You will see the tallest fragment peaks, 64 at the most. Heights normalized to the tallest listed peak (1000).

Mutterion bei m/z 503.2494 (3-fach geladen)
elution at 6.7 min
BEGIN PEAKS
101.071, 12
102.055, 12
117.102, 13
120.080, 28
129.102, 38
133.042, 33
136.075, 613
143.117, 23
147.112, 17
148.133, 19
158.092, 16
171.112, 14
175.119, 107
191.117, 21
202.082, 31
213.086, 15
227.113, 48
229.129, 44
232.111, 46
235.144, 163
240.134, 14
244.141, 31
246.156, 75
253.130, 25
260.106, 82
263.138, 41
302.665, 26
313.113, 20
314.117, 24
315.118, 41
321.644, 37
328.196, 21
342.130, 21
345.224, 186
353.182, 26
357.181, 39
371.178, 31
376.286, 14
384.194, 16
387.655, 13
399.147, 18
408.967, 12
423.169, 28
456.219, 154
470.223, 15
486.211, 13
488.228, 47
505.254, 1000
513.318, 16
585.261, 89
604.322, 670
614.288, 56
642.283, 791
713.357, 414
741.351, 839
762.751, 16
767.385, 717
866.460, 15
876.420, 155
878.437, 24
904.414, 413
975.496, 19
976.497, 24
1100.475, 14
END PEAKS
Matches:
1. SRPDEGVYVC[Carbamidomethyl]VAR 99%
Mods: carbamidomethylation on C10
Chemical formula: C63H102N20O21S
Mass error: +1.0 ppm
Intensity explained: 93%
Bond coverage: 10 of 12
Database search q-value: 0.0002
Observed mass: 1506.726 Da
Residues the ladder does not order: S1-R2, P3-D4
Assigned peaks:
175.119,y_1+
246.156,y_2+
345.224,y_3+
505.254,y_4+
253.130,y_4++
604.322,y_5+
302.665,y_5++
767.385,y_6+
384.194,y_6++
866.460,y_7+
244.141,b_2+
456.219,b_4+
585.261,b_5+
642.283,b_6+
321.644,b_6++
741.351,b_7+
371.178,b_7++
904.414,b_8+
158.092,y_1-NH3+
229.129,y_2-NH3+
328.196,y_3-NH3+
488.228,y_4-NH3+
227.113,b_2-NH3+
614.288,a_6+
713.357,a_7+
876.420,a_8+
143.117,int. VA-CO
171.112,int. VA
213.086,int. PD
232.111,int. VC[Carbamidomethyl]-CO
235.144,int. VY-CO
260.106,int. VC[Carbamidomethyl]
263.138,int. VY
342.130,int. PDE
399.147,int. PDEG
423.169,int. YVC[Carbamidomethyl]
102.055,E immonium
133.042,C(cam) immonium
136.075,Y immonium

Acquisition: Enzyme used for proteolysis: trypsin. These spectra were measured on Orbitrap Fusion Lumos.